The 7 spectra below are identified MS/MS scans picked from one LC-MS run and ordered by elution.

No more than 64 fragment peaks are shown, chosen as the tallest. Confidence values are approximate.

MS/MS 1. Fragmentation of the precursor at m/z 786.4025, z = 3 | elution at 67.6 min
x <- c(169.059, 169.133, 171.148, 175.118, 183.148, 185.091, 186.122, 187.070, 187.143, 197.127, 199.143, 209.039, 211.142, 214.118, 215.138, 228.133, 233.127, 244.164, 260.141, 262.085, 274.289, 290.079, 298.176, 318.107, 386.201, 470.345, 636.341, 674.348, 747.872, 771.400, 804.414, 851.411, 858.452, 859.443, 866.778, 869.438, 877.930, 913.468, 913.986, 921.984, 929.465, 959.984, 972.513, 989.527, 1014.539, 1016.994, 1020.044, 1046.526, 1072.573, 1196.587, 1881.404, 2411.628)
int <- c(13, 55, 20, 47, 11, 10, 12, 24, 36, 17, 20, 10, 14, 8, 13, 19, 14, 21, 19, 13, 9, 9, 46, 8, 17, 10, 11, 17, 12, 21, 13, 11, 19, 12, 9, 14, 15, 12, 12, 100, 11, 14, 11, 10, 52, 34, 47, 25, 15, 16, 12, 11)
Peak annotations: {"y1 +R": 175.118, "y6": 674.348, "y7 +P": 771.400, "y7++": 386.201, "y9 +AS": 929.465, "y17++": 921.984, "y19++ +PV": 1020.044, "b2 +EG": 187.070, "b3 +M": 318.107, "y17-NH3++": 913.468, "b2-H2O": 169.059, "PVT internal": 298.176}
Candidate sequences: {"EGMPVPVTRPYSIASPPSISDR with an M+1 precursor": 0.90}
Mods: none
Calculated mass: 2355.1893 Da
Backbone bonds with an ion: 7 of 21
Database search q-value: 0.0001

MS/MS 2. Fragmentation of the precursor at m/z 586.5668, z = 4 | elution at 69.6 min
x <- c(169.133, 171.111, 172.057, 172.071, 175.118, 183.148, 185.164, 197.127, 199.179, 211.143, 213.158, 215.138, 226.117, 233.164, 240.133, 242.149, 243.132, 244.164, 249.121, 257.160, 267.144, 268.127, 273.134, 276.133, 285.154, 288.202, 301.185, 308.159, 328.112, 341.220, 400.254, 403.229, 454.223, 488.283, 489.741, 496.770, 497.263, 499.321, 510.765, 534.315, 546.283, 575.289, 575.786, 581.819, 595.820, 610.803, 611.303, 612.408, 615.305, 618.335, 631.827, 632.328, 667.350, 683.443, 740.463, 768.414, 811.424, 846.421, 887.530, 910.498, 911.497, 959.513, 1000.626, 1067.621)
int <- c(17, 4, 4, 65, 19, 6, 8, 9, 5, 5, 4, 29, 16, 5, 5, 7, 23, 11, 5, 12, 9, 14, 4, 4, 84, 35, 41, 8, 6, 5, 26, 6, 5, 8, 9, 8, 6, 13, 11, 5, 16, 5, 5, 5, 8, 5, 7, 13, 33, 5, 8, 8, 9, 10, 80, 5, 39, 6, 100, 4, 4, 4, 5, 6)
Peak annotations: {"y1 +R": 175.118, "y2 +L": 288.202, "y3 +D": 403.229, "y5 +PD": 615.305, "y5++": 308.159, "y7 +PV": 811.424, "y8 +V": 910.498, "b2 +IE": 243.132, "b11++": 631.827, "b12++ +A": 667.350, "y9-NH3++": 496.770, "a2": 215.138, "parent-H2O++++": 581.819, "PDD internal": 328.112, "b11++ iso1": 632.328, "y8 iso1": 911.497}
Candidate sequences: {"IEIGITHPTYHAVVPVPDDLR with an M+1 precursor": 0.90}
Mods: none
Calculated mass: 2341.2430 Da
Backbone bonds with an ion: 9 of 20
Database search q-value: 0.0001

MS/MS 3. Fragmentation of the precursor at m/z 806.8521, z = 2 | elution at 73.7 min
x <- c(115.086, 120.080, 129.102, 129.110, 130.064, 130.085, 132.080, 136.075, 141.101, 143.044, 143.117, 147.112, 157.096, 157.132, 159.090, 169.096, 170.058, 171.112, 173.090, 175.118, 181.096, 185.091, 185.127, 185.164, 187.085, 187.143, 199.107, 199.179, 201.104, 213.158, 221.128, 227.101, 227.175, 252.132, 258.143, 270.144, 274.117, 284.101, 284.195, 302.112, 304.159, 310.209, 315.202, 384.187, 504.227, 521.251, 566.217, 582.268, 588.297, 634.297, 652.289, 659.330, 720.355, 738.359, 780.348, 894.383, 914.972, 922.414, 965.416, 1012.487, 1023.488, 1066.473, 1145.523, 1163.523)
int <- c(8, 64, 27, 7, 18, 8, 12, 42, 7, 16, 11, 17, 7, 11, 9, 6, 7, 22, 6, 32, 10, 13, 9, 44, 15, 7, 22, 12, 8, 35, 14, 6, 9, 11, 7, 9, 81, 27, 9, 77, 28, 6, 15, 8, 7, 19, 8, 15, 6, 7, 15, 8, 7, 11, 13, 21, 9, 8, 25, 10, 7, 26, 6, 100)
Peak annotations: {"y1 +R": 175.118, "y4 +SC(+57.02)V": 521.251, "y5 +M": 652.289, "y6 +Q": 780.348, "y7 +N": 894.383, "y8 +A": 965.416, "y9 +T": 1066.473, "y10 +P": 1163.523, "y10++": 582.268, "b2 +DW": 302.112, "y4-NH3": 504.227, "y10-H2O": 1145.523, "b2-H2O": 284.101, "a2": 274.117, "PT-CO internal": 171.112, "TA internal": 173.090, "PT-H2O internal": 181.096, "PT internal": 199.107, "PTA-H2O internal": 252.132, "PTA internal": 270.144, "PTAN internal": 384.187, "immonium F": 120.080, "immonium W": 159.090}
Candidate sequences: {"DWFPTANQMSC(+57.02)VR with an M+1 precursor": 0.99}
Mods: carbamidomethylation on C11
Calculated mass: 1610.6970 Da
Backbone bonds with an ion: 9 of 12
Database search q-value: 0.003

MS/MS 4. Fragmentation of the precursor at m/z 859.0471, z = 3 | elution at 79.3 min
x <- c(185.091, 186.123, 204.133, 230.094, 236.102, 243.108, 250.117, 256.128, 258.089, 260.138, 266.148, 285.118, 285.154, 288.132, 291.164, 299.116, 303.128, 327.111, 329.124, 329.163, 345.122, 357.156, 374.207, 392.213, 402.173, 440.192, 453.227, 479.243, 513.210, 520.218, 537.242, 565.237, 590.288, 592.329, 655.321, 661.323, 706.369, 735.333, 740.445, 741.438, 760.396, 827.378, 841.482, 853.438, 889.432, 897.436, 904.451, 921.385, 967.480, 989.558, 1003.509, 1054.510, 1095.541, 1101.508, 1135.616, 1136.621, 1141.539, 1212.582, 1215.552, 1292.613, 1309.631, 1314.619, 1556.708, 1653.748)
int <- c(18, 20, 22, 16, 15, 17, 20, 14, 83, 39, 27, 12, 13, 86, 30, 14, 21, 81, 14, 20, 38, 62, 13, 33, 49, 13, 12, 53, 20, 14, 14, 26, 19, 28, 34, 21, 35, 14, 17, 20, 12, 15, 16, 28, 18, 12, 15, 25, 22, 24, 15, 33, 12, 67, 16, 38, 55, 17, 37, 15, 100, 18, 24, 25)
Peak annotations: {"y2 +GK": 204.133, "y3 +S": 291.164, "y4 +T": 392.213, "y5 +S": 479.243, "y6 +L": 592.329, "y7 +N": 706.369, "y8 +F": 853.438, "y9 +N": 967.480, "y10 +S": 1054.510, "y11 +S": 1141.539, "y12 +A": 1212.582, "y13 +P": 1309.631, "y13++": 655.321, "y14++ +C(+57.02)": 735.333, "y15 +S": 1556.708, "y16 +P": 1653.748, "y16++": 827.378, "b2 +TW": 288.132, "b3 +N": 402.173, "b4 +Y": 565.237, "b7 +PC(+57.02)V": 921.385, "y2-H2O": 186.123, "y4-H2O": 374.207, "y13-NH3": 1292.613, "a2": 260.138, "a4": 537.242, "PS internal": 185.091, "PC(+57.02)-CO internal": 230.094, "PAS internal": 256.128, "PC(+57.02) internal": 258.089, "PSC(+57.02)-H2O internal": 327.111, "C(+57.02)PA internal": 329.124, "PSC(+57.02) internal": 345.122, "PC(+57.02)V internal": 357.156, "PSC(+57.02)PA internal": 513.210, "YPC(+57.02)V internal": 520.218}
Candidate sequences: {"TWNYPC(+57.02)VPSC(+57.02)PASSNFNLSTSGK with an M+1 precursor": 0.99}
Mods: carbamidomethylation on C6 and carbamidomethylation on C10
Calculated mass: 2573.1315 Da
Backbone bonds with an ion: 18 of 22
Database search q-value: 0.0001

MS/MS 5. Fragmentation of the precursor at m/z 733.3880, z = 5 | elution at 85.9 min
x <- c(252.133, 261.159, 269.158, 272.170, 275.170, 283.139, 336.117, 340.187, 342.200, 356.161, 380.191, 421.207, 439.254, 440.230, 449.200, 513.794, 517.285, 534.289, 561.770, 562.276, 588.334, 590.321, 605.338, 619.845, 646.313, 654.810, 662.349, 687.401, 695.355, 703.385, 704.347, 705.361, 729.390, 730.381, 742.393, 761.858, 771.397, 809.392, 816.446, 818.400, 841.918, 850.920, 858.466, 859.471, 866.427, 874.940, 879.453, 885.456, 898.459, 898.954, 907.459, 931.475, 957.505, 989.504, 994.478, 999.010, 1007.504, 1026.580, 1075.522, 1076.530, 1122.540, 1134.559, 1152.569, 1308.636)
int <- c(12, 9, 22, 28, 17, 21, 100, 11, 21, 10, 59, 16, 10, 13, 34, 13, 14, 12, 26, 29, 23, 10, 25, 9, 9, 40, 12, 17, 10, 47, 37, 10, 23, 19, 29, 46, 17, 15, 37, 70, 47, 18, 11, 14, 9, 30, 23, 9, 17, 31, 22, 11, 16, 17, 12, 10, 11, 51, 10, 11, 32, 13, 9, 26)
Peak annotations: {"y3 +AGK": 275.170, "y6 +ALE": 588.334, "y7 +V": 687.401, "y8 +E": 816.446, "y10 +PI": 1026.580, "y10++": 513.794, "y14++": 703.385, "b10": 1152.569, "b15++": 850.920, "b16++ +I": 907.459, "b3-H2O": 356.161, "b10-H2O": 1134.559, "b15-H2O++": 841.918, "b16-H2O++": 898.459, "b16-NH3++": 898.954, "b18-NH3++": 999.010, "parent-H2O^5": 729.390, "PPG internal": 252.133, "PGQ internal": 283.139, "PIE internal": 340.187, "IEV internal": 342.200, "PPGQ internal": 380.191, "PIEV internal": 439.254}
Candidate sequences: {"ELMVQVHDTVPHTVNIVTAGNPPGQPIEVALEAGK with an M+2 precursor": 0.85}
Mods: none
Calculated mass: 3659.8981 Da
Backbone bonds with an ion: 9 of 34
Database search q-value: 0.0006

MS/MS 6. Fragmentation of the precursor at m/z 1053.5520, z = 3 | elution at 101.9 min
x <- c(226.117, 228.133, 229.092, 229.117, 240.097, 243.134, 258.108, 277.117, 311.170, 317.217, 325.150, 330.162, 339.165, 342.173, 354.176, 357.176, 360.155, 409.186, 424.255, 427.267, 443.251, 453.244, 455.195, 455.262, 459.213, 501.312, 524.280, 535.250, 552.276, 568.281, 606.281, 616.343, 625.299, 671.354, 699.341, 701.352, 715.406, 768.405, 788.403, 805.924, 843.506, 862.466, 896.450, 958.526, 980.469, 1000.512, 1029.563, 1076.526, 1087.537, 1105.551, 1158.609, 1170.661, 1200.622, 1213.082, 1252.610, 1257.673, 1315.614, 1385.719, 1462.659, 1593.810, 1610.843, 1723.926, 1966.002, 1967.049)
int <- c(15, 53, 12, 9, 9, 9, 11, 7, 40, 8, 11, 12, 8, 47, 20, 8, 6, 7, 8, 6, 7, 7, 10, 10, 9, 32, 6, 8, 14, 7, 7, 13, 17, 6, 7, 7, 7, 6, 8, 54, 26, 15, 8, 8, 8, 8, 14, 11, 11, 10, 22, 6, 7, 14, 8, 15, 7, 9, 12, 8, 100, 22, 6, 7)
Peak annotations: {"y4": 501.312, "y5 +D": 616.343, "y6 +V": 715.406, "y7 +K": 843.506, "y8 +D": 958.526, "y9 +A": 1029.563, "y10 +E": 1158.609, "y11 +V": 1257.673, "y14 +PQQ": 1610.843, "y14++": 805.924, "y15 +L": 1723.926, "y15++": 862.466, "b2 +LN": 228.133, "b3 +N": 342.173, "b4 +L": 455.262, "y14-NH3": 1593.810, "b3-NH3": 325.150, "b5-NH3": 552.276, "b6-NH3": 699.341, "a4": 427.267, "PQ internal": 226.117, "NN internal": 229.092, "VE internal": 229.117, "EI internal": 243.134, "FE internal": 277.117, "ETV internal": 330.162, "QVE-H2O internal": 339.165, "PQQ internal": 354.176, "QVE internal": 357.176, "NFF internal": 409.186, "TVEI internal": 443.251, "PQQV internal": 453.244}
Candidate sequences: {"LNNLNFFETVEILPQQVEADKVDLNVR with an M+1 precursor": 0.98}
Mods: none
Calculated mass: 3156.6455 Da
Backbone bonds with an ion: 13 of 26
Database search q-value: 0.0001

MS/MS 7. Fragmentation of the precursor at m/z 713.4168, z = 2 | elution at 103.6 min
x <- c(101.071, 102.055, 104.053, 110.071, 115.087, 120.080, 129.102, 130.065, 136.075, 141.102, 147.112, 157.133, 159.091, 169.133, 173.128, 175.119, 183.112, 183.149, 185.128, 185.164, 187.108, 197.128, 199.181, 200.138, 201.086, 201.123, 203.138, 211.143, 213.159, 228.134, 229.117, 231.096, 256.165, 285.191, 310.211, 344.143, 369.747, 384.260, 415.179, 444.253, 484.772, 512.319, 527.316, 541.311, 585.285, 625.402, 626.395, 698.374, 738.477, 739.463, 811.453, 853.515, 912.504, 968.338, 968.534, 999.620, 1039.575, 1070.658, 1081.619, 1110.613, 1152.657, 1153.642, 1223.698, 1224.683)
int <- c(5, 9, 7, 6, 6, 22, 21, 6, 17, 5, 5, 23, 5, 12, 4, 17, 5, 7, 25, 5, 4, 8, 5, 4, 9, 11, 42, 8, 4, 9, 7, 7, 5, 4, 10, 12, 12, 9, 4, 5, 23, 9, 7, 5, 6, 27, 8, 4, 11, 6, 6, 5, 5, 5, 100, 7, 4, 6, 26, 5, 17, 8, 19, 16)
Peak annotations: {"y2 +LA": 203.138, "b3 +KGV": 285.191, "b4 +V": 384.260, "b5 +Q": 512.319, "b6 +I": 625.402, "b7 +L": 738.477, "b7++": 369.747, "b8 +D": 853.515, "b9 +D": 968.534, "b9++": 484.772, "b10 +L": 1081.619, "b10++": 541.311, "b11 +A": 1152.657, "b12 +A": 1223.698, "y2-H2O": 185.128, "y3-H2O": 256.165, "VQ-CO internal": 200.138, "LD-CO internal": 201.123, "VQ internal": 228.134, "LD internal": 229.117, "LDD internal": 344.143, "DDLA internal": 415.179, "immonium Q": 101.071}
Candidate sequences: {"KGVVQILDDLAALA": 0.99}
Mods: none
Calculated mass: 1424.8239 Da
Backbone bonds with an ion: 10 of 13
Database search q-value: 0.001

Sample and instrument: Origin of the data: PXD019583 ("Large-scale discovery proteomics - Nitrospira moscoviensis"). The origin of the sample is Nitrospira moscoviensis. Recorded for this sample: run type: fraction series; strain: M-1; genome: NZ_CP011801.1; material: cells; medium: NOB mineral salts medium with nitrite; setting: membrane bioreactor, steady state; extract: soluble protein fraction, high pH reversed-phase fractionated; fraction: high pH fraction 6. Proteins were subjected to digestion with trypsin. Acquisition was done on Q Exactive.